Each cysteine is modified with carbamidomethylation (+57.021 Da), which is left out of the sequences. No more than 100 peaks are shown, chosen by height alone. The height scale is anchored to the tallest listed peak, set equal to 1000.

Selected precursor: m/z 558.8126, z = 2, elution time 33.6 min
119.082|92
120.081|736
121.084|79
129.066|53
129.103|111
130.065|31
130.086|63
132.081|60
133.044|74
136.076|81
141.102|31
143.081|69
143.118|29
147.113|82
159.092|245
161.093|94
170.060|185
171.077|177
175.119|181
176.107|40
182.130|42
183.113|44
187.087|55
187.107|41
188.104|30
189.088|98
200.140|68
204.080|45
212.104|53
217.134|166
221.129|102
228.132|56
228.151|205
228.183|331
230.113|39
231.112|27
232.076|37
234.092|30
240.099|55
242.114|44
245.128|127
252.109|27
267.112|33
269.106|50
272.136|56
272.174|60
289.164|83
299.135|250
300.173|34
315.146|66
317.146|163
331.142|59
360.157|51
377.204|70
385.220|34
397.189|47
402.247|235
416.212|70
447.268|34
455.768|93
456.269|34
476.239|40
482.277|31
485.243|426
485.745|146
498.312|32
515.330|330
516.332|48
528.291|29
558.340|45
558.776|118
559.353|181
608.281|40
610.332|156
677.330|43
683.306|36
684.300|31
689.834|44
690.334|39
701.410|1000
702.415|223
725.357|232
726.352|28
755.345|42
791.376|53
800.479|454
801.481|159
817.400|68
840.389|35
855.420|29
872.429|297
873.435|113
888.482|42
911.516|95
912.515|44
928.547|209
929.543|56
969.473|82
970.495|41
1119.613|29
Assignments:
W immonium 159.092
a2+ 161.093
b2-H2O+ 171.077
y1+ 175.119
b2+ 189.088
y2-NH3+ 272.136
y2+ 289.164
b3-H2O+ 299.135
b3+ 317.146
y3-NH3+ 385.220
y3+ 402.247
b4+ 416.212
y4+ 515.330
y4+ iso1 516.332
y5+ 701.410
y5+ iso1 702.415
y6+ 800.479
y6+ iso1 801.481
y7-NH3+ 911.516
y7-NH3+ iso1 912.515
y7+ 928.547
y7+ iso1 929.543
Potential peptides:
- STQVWILNR (very strong)
Precursor mass error: +1.7 ppm | Explained intensity: 39% | Cleavages seen: 7 of 8

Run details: Species of origin: Equus caballus. Paired proteomic comparison of seminal plasma and spermatozoa fractions obtained from the same ejaculates of adult stallions. The aim is to compare abundance-based functional specialization between the two semen compartments. Proteins were digested with trypsin. Measured on Q Exactive HF (HCD).